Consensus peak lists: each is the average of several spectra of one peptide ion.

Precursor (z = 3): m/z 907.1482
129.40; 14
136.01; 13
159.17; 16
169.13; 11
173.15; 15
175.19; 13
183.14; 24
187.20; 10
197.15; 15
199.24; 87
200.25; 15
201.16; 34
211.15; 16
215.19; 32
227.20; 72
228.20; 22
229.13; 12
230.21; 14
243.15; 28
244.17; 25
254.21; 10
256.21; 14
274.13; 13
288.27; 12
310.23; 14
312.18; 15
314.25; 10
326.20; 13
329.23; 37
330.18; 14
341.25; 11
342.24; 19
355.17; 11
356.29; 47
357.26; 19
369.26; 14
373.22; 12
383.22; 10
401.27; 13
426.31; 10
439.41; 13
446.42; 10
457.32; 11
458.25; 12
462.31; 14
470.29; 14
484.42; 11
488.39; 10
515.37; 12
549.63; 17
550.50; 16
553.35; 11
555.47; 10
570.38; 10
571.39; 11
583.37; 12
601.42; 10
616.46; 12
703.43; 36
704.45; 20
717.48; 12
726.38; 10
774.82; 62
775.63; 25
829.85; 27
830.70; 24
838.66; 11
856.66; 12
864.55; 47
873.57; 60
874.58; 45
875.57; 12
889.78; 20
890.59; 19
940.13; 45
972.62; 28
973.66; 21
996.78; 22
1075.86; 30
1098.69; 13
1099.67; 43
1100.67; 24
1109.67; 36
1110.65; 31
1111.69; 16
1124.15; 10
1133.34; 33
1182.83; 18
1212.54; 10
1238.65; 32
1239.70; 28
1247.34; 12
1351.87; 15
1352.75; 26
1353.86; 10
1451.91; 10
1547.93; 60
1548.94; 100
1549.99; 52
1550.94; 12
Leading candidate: ILEVDGTLTTQ(+0.98)PVLEHVGISTWPGR 99%
Formula: C122H195N31O39
Bond coverage: 18 of 24
Order taken from the database: G6-T7, T10-Q11, P12-V13, G18-I19, P23-G24
Ion assignments: y1+ (175.19) | y3+ (329.23) | y4+ (515.37) | y5+ (616.46) | y6+ (703.43) | y8+ (873.57) | y9+ (972.62) | y10+ (1109.67) | y10++ (555.47) | y11+ (1238.65) | y12+ (1351.87) | y14+ (1547.93) | y14++ (774.82) | y16++ (889.78) | y17++ (940.13) | y18++ (996.78) | y20++ (1075.86) | y21++ (1133.34) | y22++ (1182.83) | y23++ (1247.34) | b2+ (227.20) | b3+ (356.29) | b5+ (570.38) | y2-NH3+ (215.19) | a2+ (199.24) | immonium W (159.17) | y6+ 13C (704.45) | y9+ 13C (973.66) | y10+ 13C (1110.65) | y11+ 13C (1239.70)

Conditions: Species sampled: Zea mays. The data were collected using HCD fragmentation. MS2 resolution: low (0.5 m/z tolerance).